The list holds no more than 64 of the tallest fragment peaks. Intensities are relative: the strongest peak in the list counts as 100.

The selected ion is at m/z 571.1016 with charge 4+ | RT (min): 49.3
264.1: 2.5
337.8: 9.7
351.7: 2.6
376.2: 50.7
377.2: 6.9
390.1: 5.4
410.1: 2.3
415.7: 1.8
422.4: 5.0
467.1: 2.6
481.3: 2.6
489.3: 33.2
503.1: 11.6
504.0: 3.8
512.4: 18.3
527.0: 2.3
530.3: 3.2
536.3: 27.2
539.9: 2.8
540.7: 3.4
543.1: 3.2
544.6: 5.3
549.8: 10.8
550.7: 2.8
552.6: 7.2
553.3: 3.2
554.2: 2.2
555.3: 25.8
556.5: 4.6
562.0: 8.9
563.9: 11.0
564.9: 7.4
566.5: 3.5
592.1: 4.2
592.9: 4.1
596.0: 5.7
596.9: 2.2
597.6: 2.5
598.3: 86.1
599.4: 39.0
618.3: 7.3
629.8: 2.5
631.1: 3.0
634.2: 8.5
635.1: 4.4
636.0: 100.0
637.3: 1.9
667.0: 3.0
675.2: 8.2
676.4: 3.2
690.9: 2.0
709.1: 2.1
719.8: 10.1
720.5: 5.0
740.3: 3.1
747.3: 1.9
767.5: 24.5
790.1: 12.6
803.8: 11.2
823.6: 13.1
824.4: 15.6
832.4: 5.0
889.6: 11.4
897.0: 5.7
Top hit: [TMT6plex]-K[TMT6plex]LQQGIAPSGPAGELK[TMT6plex] (confidence 99%)
Error: -0.0 ppm
Matched intensity: 23%
Bond coverage: 6 of 15
Protein: Nucleobindin-2 (Nucb2, P81117)
Protein positions: 400-415
Observed mass: 2280.377 Da
Fragment matches:
y1 376.2
y1 iso1 377.2
y2 489.3
b6^2+ 563.9
y3 618.3
y4 675.2
y4 iso1 676.4
b10^2+ 719.8
b12^2+ 803.8
b13-H2O^2+ 823.6
b14^2+ 897.0

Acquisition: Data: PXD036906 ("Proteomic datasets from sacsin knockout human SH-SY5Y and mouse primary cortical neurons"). Source species: Mus musculus. The sample was digested using trypsin. Ion dissociation was performed by CID. Expect fragment mass errors of up to 0.5 m/z.